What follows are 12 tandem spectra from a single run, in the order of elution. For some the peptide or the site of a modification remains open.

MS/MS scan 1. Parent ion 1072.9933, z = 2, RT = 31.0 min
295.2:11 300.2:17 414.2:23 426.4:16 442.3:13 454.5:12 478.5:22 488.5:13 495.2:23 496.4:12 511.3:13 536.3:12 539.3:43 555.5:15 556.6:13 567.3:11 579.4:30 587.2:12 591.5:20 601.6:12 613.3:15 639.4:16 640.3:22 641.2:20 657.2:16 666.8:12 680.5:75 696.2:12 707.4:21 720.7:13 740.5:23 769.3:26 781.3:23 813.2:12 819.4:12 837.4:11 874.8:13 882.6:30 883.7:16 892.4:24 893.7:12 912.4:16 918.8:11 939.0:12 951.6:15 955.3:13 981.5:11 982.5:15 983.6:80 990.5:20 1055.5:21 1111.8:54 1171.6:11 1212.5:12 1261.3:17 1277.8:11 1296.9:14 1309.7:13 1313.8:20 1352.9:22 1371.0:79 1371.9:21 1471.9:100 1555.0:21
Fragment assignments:
* 478.5 = y4
* 579.4 = y5 +T
* 680.5 = y6 +T
* 882.6 = y8 +TT
* 983.6 = y9 +T
* 1111.8 = y10 +Q
* 1313.8 = y12 +TT
* 1371.0 = y13 +G
* 1471.9 = y14 +T
* 951.6 = y18 2+
* 1352.9 = y13-H2O
* 1555.0 = y15-H2O
* 442.3 = b4-NH3
* 555.5 = b5-H2O
* 883.7 = y8 isotope
* 1371.9 = y13 isotope
Candidate: QDTNNTTGTTQTTTTTTTEK
Assignment confidence: 99%

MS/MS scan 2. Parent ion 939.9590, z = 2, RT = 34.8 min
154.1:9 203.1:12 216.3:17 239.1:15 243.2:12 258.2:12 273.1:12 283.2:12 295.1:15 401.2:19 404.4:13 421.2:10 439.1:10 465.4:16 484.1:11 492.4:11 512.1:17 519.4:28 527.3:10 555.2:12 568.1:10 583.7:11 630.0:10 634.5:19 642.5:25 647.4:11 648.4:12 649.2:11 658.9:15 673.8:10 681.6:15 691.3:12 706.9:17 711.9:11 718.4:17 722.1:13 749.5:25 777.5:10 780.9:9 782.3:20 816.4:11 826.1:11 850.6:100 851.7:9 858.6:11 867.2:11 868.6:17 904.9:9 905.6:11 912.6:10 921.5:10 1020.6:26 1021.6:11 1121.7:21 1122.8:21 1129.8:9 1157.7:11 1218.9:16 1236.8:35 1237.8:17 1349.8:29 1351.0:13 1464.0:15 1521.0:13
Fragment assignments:
* 404.4 = y3 +KEK
* 519.4 = y4 +D
* 648.4 = y5 +E
* 749.5 = y6 +T
* 850.6 = y7 +T
* 1020.6 = y9 +GL
* 1121.7 = y10 +T
* 1236.8 = y11 +D
* 1349.8 = y12 +L
* 1464.0 = y13 +N
* 1521.0 = y14 +G
* 868.6 = y16 2+ +SQ
* 642.5 = b7
* 858.6 = b9 +DT
* 1129.8 = b12 +GLT
* 851.7 = y7 isotope
* 1021.6 = y9 isotope
* 1237.8 = y11 isotope
* 1351.0 = y12 isotope
Candidate: AASQGNLDTGLTTEDKEK selected as M+1
Assignment confidence: 99%

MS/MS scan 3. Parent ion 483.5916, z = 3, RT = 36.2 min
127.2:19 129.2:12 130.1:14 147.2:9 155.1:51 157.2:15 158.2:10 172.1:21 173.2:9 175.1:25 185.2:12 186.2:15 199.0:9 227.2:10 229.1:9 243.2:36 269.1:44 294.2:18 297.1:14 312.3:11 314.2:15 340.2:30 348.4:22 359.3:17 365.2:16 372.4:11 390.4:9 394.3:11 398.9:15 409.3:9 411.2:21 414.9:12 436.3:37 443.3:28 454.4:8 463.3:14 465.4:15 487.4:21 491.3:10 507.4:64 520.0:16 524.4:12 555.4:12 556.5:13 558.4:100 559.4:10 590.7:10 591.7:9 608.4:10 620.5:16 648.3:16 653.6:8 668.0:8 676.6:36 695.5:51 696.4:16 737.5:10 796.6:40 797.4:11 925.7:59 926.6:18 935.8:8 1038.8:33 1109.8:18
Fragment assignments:
* 175.1 = y1 +R
* 359.3 = y3 +AL
* 487.4 = y4 +Q
* 558.4 = y5 +A
* 695.5 = y6 +H
* 348.4 = y6 2+
* 796.6 = y7 +T
* 398.9 = y7 2+
* 925.7 = y8 +E
* 463.3 = y8 2+
* 1038.8 = y9 +L
* 520.0 = y9 2+
* 1109.8 = y10 +A
* 555.4 = y10 2+
* 648.3 = y12 2+ +NA
* 676.6 = y13 2+ +G
* 155.1 = b2 +PG
* 269.1 = b3 +N
* 340.2 = b4 +A
* 411.2 = b5 +A
* 524.4 = b6 +L
* 653.6 = b7 +E
* 157.2 = y1-H2O
* 507.4 = b6-NH3
* 127.2 = a2
* 312.3 = a4
* 394.3 = b5-NH3 or y11 3+
* 559.4 = y5 isotope
* 696.4 = y6 isotope
* 797.4 = y7 isotope
* 926.6 = y8 isotope
Candidate: PGNAALETHAQALR
Assignment confidence: 99%

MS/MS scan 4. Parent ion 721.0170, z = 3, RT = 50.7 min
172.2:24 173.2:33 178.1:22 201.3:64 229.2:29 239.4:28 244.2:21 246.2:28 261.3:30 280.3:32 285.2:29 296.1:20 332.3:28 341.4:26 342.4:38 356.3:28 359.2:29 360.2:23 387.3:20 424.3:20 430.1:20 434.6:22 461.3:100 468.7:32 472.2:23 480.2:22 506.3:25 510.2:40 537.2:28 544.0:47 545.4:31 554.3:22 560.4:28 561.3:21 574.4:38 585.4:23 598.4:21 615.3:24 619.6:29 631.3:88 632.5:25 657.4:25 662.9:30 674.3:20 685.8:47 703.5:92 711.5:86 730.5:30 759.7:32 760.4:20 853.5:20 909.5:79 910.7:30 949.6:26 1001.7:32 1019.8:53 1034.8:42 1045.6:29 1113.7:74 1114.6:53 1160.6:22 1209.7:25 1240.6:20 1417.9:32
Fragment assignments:
* 246.2 = y2 +AR
* 461.3 = y4 +TN
* 574.4 = y5 +L
* 631.3 = y6 +G
* 1045.6 = y10
* 1160.6 = y11 +N[Deamidated]
* 201.3 = b2 +LS
* 387.3 = b4 +SV
* 1001.7 = b10
* 1417.9 = b14
* 229.2 = y2-NH3
* 342.4 = y3-H2O
* 554.3 = b6-H2O
* 949.6 = b19-H2O 2+
* 173.2 = a2
* 632.5 = y6 isotope
Candidate: LSSVGQGKDEN[Deamidated]GEDLGLTNAR
Assignment confidence: 95%

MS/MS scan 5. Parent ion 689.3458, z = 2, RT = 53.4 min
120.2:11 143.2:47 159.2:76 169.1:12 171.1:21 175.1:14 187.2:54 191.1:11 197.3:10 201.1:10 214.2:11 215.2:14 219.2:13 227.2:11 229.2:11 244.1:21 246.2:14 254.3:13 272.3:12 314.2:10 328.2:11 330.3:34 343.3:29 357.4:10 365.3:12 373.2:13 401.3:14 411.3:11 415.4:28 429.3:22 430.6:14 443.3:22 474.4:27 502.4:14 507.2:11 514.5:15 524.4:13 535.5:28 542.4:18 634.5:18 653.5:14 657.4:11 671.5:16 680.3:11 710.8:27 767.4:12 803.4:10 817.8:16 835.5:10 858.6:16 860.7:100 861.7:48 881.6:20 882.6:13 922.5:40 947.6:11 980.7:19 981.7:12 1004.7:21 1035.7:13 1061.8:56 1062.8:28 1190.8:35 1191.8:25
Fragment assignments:
* 175.1 = y1 +R
* 246.2 = y2 +A
* 535.5 = y5 +FAA
* 634.5 = y6 +V
* 860.7 = y8 +PE
* 947.6 = y9 +S
* 474.4 = y9 2+
* 1004.7 = y10 +G
* 1061.8 = y11 +G
* 1190.8 = y12 +E
* 187.2 = b2 +SV
* 373.2 = b4 +EG
* 229.2 = y2-NH3
* 169.1 = b2-H2O
* 159.2 = a2
* 680.3 = prec-H2O 2+
* 120.2 = F immonium
* 861.7 = y8 isotope
* 1062.8 = y11 isotope
* 1191.8 = y12 isotope
Candidate: SVEGGSPEVFAAAR selected as M+1
Assignment confidence: 99%

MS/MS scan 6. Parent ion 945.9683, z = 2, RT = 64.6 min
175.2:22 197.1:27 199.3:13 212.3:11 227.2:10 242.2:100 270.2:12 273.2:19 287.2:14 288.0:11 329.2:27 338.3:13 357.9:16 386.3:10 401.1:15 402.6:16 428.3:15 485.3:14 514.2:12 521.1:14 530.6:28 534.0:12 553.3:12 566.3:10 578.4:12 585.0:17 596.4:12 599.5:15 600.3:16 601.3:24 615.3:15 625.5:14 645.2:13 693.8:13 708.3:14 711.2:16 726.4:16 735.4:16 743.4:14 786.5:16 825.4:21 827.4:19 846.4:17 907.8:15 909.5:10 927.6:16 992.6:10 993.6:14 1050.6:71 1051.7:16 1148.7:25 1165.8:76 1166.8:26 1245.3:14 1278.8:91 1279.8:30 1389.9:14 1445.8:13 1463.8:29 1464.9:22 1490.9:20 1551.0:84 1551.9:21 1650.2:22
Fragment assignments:
* 175.2 = y1 +R
* 402.6 = y3 +NL
* 530.6 = y4 +Q
* 993.6 = y8
* 1050.6 = y9 +G
* 1165.8 = y10 +N[Deamidated]
* 1278.8 = y11 +L
* 1463.8 = y13 +GQ
* 1551.0 = y14 +S
* 1650.2 = y15 +V
* 242.2 = b3 +AAV
* 428.3 = b5 +VS
* 485.3 = b6 +G
* 726.4 = b8 +QL
* 1148.7 = y10-NH3
* 1389.9 = y12-NH3
* 1445.8 = y13-H2O
* 596.4 = b7-NH3
* 1051.7 = y9 isotope
* 1166.8 = y10 isotope
* 1279.8 = y11 isotope
* 1464.9 = y13 isotope
* 1551.9 = y14 isotope
Candidate: AAVVSGQLN[Deamidated]GFNSDQNLR
Assignment confidence: 98%

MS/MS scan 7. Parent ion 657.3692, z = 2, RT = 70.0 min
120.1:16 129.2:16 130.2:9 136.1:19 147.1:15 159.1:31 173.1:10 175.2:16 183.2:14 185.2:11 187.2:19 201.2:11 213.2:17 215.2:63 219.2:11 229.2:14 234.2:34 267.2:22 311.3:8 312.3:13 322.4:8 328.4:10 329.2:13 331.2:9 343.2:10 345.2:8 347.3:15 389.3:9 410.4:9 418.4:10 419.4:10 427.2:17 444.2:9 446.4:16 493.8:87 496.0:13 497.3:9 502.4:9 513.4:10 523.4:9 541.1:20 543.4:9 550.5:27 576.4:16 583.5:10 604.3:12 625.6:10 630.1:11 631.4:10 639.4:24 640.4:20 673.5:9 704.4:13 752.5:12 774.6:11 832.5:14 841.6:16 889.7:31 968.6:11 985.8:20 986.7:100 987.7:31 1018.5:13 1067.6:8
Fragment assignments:
* 147.1 = y1 +K
* 234.2 = y2 +S
* 347.3 = y3 +L
* 446.4 = y4 +V
* 774.6 = y7 +SQI
* 889.7 = y8 +N[Deamidated]
* 986.7 = y9 +P
* 493.8 = y9 2+
* 550.5 = y10 2+ +L
* 215.2 = b2 +VD
* 328.4 = b3 +L
* 129.2 = y1-H2O
* 968.6 = y9-H2O
* 523.4 = b5-NH3
* 187.2 = a2
* 987.7 = y9 isotope
Candidate: VDLPN[Deamidated]SQIVLSK
Assignment confidence: 95%

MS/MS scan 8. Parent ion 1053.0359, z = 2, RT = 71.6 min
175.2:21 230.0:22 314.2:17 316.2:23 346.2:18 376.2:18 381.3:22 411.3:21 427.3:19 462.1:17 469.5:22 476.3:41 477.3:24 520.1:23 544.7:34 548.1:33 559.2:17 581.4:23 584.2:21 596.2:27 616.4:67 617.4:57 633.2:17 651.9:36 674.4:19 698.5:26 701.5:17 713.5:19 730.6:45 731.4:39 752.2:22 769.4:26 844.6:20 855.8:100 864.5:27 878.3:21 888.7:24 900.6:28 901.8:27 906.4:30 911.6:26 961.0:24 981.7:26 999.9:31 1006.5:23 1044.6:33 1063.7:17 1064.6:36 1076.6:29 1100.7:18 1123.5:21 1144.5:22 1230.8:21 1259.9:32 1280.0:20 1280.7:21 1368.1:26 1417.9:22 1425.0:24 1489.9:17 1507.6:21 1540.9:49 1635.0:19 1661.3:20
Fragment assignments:
* 175.2 = y1 +R
* 559.2 = y5
* 616.4 = y6 +G
* 844.6 = y8 +LN[Deamidated]
* 981.7 = y9 +H
* 1144.5 = y10 +Y
* 1540.9 = y14
* 961.0 = y18 2+
* 1489.9 = b14
* 476.3 = b5-H2O
* 713.5 = y7-H2O or y13-H2O 2+
Candidate: LAPDPAPEAVYHLN[Deamidated]GEAAIR
Assignment confidence: 85%

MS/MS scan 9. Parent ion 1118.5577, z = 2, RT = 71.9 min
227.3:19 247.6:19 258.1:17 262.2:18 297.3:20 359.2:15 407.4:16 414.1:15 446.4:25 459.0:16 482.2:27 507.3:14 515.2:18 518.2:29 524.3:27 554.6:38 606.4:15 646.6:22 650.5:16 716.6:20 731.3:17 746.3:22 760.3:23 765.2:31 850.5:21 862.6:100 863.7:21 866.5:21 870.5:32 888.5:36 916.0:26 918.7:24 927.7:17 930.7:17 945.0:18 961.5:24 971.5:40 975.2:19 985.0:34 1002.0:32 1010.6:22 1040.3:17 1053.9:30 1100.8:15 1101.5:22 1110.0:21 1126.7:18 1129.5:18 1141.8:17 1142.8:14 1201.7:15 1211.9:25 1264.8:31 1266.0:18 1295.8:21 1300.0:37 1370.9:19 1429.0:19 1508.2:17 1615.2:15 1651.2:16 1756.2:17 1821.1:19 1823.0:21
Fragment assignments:
* 262.2 = y2 +SR
* 359.2 = y3 +P
* 971.5 = y8
* 1141.8 = y10 +AV
* 1300.0 = y12 +AS
* 650.5 = y12 2+
* 1370.9 = y13 +A
* 862.6 = y16 2+ +ESH
* 1821.1 = y17 +P
* 1053.9 = y20 2+ +ALT
* 1264.8 = b13
* 918.7 = b9-H2O
* 1142.8 = y10 isotope
* 1266.0 = b13 isotope
Candidate: EALTPESHAASAVPLSEWPSR selected as M+1
Assignment confidence: 99%

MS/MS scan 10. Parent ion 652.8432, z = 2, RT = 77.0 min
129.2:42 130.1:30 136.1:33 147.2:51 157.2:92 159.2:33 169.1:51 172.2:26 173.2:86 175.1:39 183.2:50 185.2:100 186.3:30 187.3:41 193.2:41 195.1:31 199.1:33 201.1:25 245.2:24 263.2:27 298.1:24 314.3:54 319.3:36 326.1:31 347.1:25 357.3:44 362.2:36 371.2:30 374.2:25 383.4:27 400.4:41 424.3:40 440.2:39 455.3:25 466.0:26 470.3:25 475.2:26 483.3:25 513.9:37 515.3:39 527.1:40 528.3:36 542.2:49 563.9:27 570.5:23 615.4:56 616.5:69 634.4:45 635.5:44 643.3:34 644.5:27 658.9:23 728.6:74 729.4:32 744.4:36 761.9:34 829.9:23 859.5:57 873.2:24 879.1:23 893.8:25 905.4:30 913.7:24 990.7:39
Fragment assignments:
* 147.2 = y1 +K
* 357.3 = y3 +PI
* 615.4 = y6 +SGN
* 728.6 = y7 +L
* 859.5 = y8 +M
* 990.7 = y9 +M
* 185.2 = b2 +AL
* 314.3 = b3 +E
* 129.2 = y1-H2O
* 157.2 = a2
* 643.3 = prec-H2O 2+
* 729.4 = y7 isotope
Candidate: ALEMMLSGNPIK selected as M+1
Assignment confidence: 99%

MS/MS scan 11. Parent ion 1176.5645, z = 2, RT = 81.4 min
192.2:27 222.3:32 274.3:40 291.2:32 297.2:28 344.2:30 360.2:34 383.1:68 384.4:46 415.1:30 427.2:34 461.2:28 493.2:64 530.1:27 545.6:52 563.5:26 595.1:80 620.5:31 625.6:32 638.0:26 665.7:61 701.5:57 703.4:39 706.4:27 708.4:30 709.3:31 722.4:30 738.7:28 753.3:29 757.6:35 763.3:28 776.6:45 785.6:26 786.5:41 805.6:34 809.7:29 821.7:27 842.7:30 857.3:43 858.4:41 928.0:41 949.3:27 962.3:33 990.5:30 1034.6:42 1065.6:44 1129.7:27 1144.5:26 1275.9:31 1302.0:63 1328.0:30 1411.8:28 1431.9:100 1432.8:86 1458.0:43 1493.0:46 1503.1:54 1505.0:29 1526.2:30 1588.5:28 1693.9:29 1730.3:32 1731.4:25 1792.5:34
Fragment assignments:
* 383.1 = y3 +HAR
* 595.1 = y5 +PD
* 708.4 = y6 +L
* 809.7 = y7 +T
* 1431.9 = y13
* 493.2 = b4
* 360.2 = b3-H2O
* 703.4 = b6-H2O
* 1065.6 = b9-H2O
* 1432.8 = y13 isotope
Candidate: LTYDEVQAYSEATATLPDHAR selected as M+1
Assignment confidence: 90%

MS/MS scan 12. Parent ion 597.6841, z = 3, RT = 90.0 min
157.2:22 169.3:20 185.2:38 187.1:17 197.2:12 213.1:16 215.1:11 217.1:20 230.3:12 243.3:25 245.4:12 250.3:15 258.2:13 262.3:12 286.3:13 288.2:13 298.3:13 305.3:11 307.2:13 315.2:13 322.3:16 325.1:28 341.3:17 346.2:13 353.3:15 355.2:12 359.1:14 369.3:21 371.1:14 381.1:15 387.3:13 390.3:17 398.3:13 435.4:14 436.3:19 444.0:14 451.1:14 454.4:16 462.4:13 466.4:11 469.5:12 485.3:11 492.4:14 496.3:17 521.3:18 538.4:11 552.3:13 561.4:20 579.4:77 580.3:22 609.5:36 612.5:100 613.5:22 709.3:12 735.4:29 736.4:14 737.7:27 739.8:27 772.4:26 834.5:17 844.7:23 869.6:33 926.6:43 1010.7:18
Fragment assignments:
* 612.5 = y5
* 772.4 = y6 +C[Carbamidomethyl]
* 869.6 = y7 +P
* 926.6 = y8 +G
* 185.2 = b2 +AI
* 157.2 = a2 or y1-H2O
* 613.5 = y5 isotope
Candidate: AIPVTVVLAGPC[Carbamidomethyl]PIVQR selected as M+1
Assignment confidence: 70%

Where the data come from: Source species: Deinococcus radiodurans R1 = ATCC 13939 = DSM 20539. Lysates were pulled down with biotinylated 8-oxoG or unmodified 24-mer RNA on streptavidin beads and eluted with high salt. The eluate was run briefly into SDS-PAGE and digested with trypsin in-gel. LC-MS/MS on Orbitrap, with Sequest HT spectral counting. Sample conditions: strain: R1 (ATCC 13939); material: whole-cell lysate; genotype: wild type; treatment: 8-oxoG-modified RNA bait; medium: TGY; time: harvested at OD600 0.8; extract: RNA affinity pull-down eluate. The peptides result from digestion with trypsin. These are HCD spectra. Fragment tolerance: 0.5 m/z.